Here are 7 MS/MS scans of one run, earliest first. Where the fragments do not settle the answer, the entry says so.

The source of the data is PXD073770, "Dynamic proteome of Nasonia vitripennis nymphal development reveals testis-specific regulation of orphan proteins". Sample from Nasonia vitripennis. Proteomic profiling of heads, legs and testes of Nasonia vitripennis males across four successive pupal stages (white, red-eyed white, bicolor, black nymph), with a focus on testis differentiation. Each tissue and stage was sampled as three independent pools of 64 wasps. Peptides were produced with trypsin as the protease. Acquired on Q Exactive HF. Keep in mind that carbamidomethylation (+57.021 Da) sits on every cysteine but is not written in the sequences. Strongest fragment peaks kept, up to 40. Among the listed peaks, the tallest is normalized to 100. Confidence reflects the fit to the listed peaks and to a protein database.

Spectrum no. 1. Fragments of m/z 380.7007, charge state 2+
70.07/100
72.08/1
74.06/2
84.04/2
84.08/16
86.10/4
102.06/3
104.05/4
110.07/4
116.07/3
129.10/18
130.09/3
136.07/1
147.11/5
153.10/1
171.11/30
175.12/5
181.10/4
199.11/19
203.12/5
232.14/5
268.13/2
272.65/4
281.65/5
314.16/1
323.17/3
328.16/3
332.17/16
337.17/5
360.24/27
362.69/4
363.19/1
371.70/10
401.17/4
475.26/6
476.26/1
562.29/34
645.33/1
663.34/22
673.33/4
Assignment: TPSVGGSR
Confidence: 0.80
Not ruled out: PTSVGGSR (prob. 0.05)
The order of two neighbouring residues is in doubt.
Assignments under the best match:
70.07/100 "P immonium"
72.08/1 "V immonium"
74.06/2 "a1"
84.04/2 "n/a"
84.08/16 "n/a"
86.10/4 "n/a"
102.06/3 "n/a"
104.05/4 "n/a"
110.07/4 "n/a"
116.07/3 "n/a"
129.10/18 "n/a"
130.09/3 "n/a"
136.07/1 "n/a"
147.11/5 "n/a"
153.10/1 "n/a"
171.11/30 "a2"
175.12/5 "y1"
181.10/4 "b2-H2O"
199.11/19 "b2"
203.12/5 "n/a"
232.14/5 "n/a"
268.13/2 "b3-H2O"
272.65/4 "y6-H2O^2+"
281.65/5 "y6^2+"
314.16/1 "n/a"
323.17/3 "n/a"
328.16/3 "n/a"
332.17/16 "n/a"
337.17/5 "n/a"
360.24/27 "n/a"
362.69/4 "n/a"
363.19/1 "n/a"
371.70/10 "precursor-H2O^2+"
401.17/4 "n/a"
475.26/6 "y5"
476.26/1 "n/a"
562.29/34 "y6"
645.33/1 "n/a"
663.34/22 "n/a"
673.33/4 "n/a"

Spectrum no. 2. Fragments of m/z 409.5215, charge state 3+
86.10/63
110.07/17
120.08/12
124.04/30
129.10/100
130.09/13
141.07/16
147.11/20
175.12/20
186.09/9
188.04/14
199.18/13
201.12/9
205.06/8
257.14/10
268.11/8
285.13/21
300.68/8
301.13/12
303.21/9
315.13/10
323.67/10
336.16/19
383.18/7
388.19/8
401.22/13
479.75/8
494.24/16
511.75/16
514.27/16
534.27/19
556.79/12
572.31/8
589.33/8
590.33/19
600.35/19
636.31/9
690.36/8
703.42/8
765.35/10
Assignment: GM[+15.9949]GSIEAM[+15.9949]DRK
Confidence: 0.99
Assignments:
86.10/63 "L/I immonium"
110.07/17 "n/a"
120.08/12 "n/a"
124.04/30 "n/a"
129.10/100 "y1-H2O"
130.09/13 "y1-NH3"
141.07/16 "b2-CH4SO"
147.11/20 "y1"
175.12/20 "n/a"
186.09/9 "n/a"
188.04/14 "n/a"
199.18/13 "n/a"
201.12/9 "n/a"
205.06/8 "b2"
257.14/10 "n/a"
268.11/8 "n/a"
285.13/21 "n/a"
300.68/8 "n/a"
301.13/12 "n/a"
303.21/9 "y2"
315.13/10 "n/a"
323.67/10 "n/a"
336.16/19 "n/a"
383.18/7 "y6^2+"
388.19/8 "precursor-CH4SO^3+"
401.22/13 "y3-NH3"
479.75/8 "y9-CH4SO^2+"
494.24/16 "n/a"
511.75/16 "y9^2+"
514.27/16 "n/a"
534.27/19 "n/a"
556.79/12 "n/a"
572.31/8 "y5-CH4SO"
589.33/8 "n/a"
590.33/19 "n/a"
600.35/19 "n/a"
636.31/9 "y5"
690.36/8 "n/a"
703.42/8 "n/a"
765.35/10 "n/a"

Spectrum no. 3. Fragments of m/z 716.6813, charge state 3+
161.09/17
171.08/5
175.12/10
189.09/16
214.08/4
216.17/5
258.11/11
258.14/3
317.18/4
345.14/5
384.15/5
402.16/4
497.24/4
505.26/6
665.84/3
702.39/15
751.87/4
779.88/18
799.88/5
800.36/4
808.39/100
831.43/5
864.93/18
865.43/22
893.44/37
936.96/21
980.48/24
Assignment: TSSSGIGGGNGAENKEGVGEGKR
Confidence: 0.90
Assignments:
161.09/17 "a2"
171.08/5 "b2-H2O"
175.12/10 "y1"
189.09/16 "b2"
214.08/4 "n/a"
216.17/5 "n/a"
258.11/11 "b3-H2O"
258.14/3 "int. KE"
317.18/4 "n/a"
345.14/5 "b4-H2O"
384.15/5 "n/a"
402.16/4 "b5-H2O"
497.24/4 "n/a"
505.26/6 "n/a"
665.84/3 "y13^2+"
702.39/15 "y7"
751.87/4 "n/a"
779.88/18 "y16^2+"
799.88/5 "y17-NH3^2+"
800.36/4 "n/a"
808.39/100 "y17^2+"
831.43/5 "y8"
864.93/18 "y18^2+"
865.43/22 "y18^2+ 13C"
893.44/37 "y19^2+"
936.96/21 "y20^2+"
980.48/24 "y21^2+"

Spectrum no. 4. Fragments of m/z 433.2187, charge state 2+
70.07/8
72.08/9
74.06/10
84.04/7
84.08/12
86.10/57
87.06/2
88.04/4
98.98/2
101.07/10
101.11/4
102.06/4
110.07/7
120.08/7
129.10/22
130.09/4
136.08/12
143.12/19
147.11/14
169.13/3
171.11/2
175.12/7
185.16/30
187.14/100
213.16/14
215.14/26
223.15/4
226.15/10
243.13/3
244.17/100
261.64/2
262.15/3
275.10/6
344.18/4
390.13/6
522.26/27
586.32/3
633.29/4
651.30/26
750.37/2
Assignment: TLEYDPK
Confidence: 0.98
Assignments:
70.07/8 "P immonium"
72.08/9 "n/a"
74.06/10 "a1"
84.04/7 "E-H2O immonium"
84.08/12 "K-NH3 immonium"
86.10/57 "L/I immonium"
87.06/2 "n/a"
88.04/4 "D immonium"
98.98/2 "n/a"
101.07/10 "n/a"
101.11/4 "K immonium"
102.06/4 "E immonium"
110.07/7 "n/a"
120.08/7 "n/a"
129.10/22 "y1-H2O"
130.09/4 "y1-NH3"
136.08/12 "Y immonium"
143.12/19 "n/a"
147.11/14 "y1"
169.13/3 "n/a"
171.11/2 "n/a"
175.12/7 "n/a"
185.16/30 "n/a"
187.14/100 "a2"
213.16/14 "n/a"
215.14/26 "b2"
223.15/4 "n/a"
226.15/10 "y2-H2O"
243.13/3 "int. LE"
244.17/100 "y2"
261.64/2 "y4^2+"
262.15/3 "n/a"
275.10/6 "n/a"
344.18/4 "b3"
390.13/6 "n/a"
522.26/27 "y4"
586.32/3 "n/a"
633.29/4 "y5-H2O"
651.30/26 "y5"
750.37/2 "n/a"

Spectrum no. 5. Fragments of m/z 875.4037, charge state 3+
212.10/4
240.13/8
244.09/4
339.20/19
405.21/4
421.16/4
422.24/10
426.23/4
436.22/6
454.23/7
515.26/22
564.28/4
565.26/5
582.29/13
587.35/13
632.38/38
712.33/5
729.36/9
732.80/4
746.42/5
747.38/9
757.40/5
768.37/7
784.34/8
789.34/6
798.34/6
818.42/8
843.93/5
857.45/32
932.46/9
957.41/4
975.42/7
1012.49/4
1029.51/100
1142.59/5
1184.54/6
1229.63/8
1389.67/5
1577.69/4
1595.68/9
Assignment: EKCDEKGQPYCSLPNACPLTTR
Confidence: 0.90
Assignments:
212.10/4 "int. PN"
240.13/8 "b2-H2O"
244.09/4 "n/a"
339.20/19 "n/a"
405.21/4 "n/a"
421.16/4 "int. PYC"
422.24/10 "n/a"
426.23/4 "n/a"
436.22/6 "n/a"
454.23/7 "n/a"
515.26/22 "y9^2+"
564.28/4 "n/a"
565.26/5 "n/a"
582.29/13 "n/a"
587.35/13 "y5"
632.38/38 "n/a"
712.33/5 "n/a"
729.36/9 "y6-H2O"
732.80/4 "b12-H2O^2+"
746.42/5 "n/a"
747.38/9 "y6"
757.40/5 "n/a"
768.37/7 "n/a"
784.34/8 "n/a"
789.34/6 "b13-H2O^2+"
798.34/6 "b13^2+"
818.42/8 "y7"
843.93/5 "n/a"
857.45/32 "n/a"
932.46/9 "y8"
957.41/4 "b8-H2O"
975.42/7 "b8"
1012.49/4 "y9-NH3"
1029.51/100 "y9"
1142.59/5 "y10"
1184.54/6 "n/a"
1229.63/8 "y11"
1389.67/5 "y12"
1577.69/4 "b13-H2O"
1595.68/9 "b13"

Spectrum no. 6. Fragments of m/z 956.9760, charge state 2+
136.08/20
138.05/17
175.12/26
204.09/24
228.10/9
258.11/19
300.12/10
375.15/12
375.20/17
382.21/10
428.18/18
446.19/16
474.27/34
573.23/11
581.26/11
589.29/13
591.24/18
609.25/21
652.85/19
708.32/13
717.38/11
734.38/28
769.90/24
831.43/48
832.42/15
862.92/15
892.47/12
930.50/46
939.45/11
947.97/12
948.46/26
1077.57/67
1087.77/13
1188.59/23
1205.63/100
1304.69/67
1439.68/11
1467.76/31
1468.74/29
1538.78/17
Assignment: STGEAYVQFVNKDVAER
Confidence: 0.99
Assignments:
136.08/20 "Y immonium"
138.05/17 "n/a"
175.12/26 "y1"
204.09/24 "n/a"
228.10/9 "b3-H2O"
258.11/19 "int. GEA"
300.12/10 "n/a"
375.15/12 "b4"
375.20/17 "y3"
382.21/10 "n/a"
428.18/18 "b5-H2O"
446.19/16 "b5"
474.27/34 "y4"
573.23/11 "n/a"
581.26/11 "a6"
589.29/13 "y5"
591.24/18 "b6-H2O"
609.25/21 "b6"
652.85/19 "y11^2+"
708.32/13 "b7"
717.38/11 "y6"
734.38/28 "y12^2+"
769.90/24 "y13^2+"
831.43/48 "y7"
832.42/15 "n/a"
862.92/15 "y15^2+"
892.47/12 "n/a"
930.50/46 "y8"
939.45/11 "n/a"
947.97/12 "precursor-H2O^2+"
948.46/26 "precursor-NH3^2+"
1077.57/67 "y9"
1087.77/13 "n/a"
1188.59/23 "y10-NH3"
1205.63/100 "y10"
1304.69/67 "y11"
1439.68/11 "b13"
1467.76/31 "y12"
1468.74/29 "n/a"
1538.78/17 "n/a"

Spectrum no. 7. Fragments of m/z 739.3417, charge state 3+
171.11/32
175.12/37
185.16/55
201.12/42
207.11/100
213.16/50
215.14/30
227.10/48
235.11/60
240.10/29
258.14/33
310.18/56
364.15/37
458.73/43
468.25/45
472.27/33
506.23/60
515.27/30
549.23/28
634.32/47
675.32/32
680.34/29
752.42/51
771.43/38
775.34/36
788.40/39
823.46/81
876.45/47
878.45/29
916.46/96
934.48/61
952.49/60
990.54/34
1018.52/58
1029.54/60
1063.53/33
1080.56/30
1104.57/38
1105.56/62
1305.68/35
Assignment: AYEANPEMTEQEATDLIYK
Confidence: 0.90
Assignments:
171.11/32 "n/a"
175.12/37 "n/a"
185.16/55 "n/a"
201.12/42 "n/a"
207.11/100 "a2"
213.16/50 "n/a"
215.14/30 "n/a"
227.10/48 "n/a"
235.11/60 "b2"
240.10/29 "n/a"
258.14/33 "n/a"
310.18/56 "y2"
364.15/37 "b3"
458.73/43 "n/a"
468.25/45 "n/a"
472.27/33 "n/a"
506.23/60 "n/a"
515.27/30 "n/a"
549.23/28 "b5"
634.32/47 "n/a"
675.32/32 "n/a"
680.34/29 "n/a"
752.42/51 "y6"
771.43/38 "n/a"
775.34/36 "n/a"
788.40/39 "n/a"
823.46/81 "y7"
876.45/47 "n/a"
878.45/29 "n/a"
916.46/96 "n/a"
934.48/61 "y8-H2O"
952.49/60 "y8"
990.54/34 "n/a"
1018.52/58 "n/a"
1029.54/60 "n/a"
1063.53/33 "y9-NH3"
1080.56/30 "y9"
1104.57/38 "n/a"
1105.56/62 "n/a"
1305.68/35 "n/a"